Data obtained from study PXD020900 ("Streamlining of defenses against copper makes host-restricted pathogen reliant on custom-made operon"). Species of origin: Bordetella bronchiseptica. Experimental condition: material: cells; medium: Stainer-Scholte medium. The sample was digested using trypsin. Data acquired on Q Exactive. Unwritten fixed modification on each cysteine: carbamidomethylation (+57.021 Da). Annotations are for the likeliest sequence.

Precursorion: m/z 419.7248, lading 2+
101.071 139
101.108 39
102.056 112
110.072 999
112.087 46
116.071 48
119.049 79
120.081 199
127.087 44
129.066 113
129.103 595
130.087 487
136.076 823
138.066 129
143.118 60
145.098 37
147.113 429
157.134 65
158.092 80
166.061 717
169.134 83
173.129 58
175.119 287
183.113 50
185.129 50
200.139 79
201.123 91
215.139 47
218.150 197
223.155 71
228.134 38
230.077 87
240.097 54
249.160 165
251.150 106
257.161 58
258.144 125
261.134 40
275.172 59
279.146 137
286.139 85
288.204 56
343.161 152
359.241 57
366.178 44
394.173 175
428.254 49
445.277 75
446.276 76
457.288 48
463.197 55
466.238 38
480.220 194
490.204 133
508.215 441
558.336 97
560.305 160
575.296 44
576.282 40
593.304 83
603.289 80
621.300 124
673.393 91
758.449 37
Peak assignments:
imm K 101.11
imm H 110.07
y1-H2O+ 129.10
y1-NH3+ 130.09
a1+ 138.07
y1+ 147.11
internal-LA-CO 157.13
b1+ 166.06
internal-LA 185.13
y2-H2O+ 200.14
y2-NH3+ 201.12
y2+ 218.15
internal-NL 228.13
internal-DN 230.08
a2+ 251.15
b2-H2O+ 261.13
b2+ 279.15
internal-LDN 343.16
a3+ 366.18
b3+ 394.17
y4-NH3+ 428.25
y4+ 445.28
a4+ 480.22
b4-H2O+ 490.20
b4+ 508.22
y5+ 560.31
a5+ 593.30
b5-H2O+ 603.29
b5+ 621.30
y6+ 673.39
Interpretation: [Formyl]-HLDNLAK
Probability: 90%
Chemical formula: C36H59N11O12; Monoisotopic mass: 837.4345 Da; Error: +0.7 ppm; Matched intensity: 64%; From protein: sn-glycerol-3-phosphate-binding periplasmic protein UgpB (L490_2727, A0ABR4RK66); Observed mass: 837.435 Da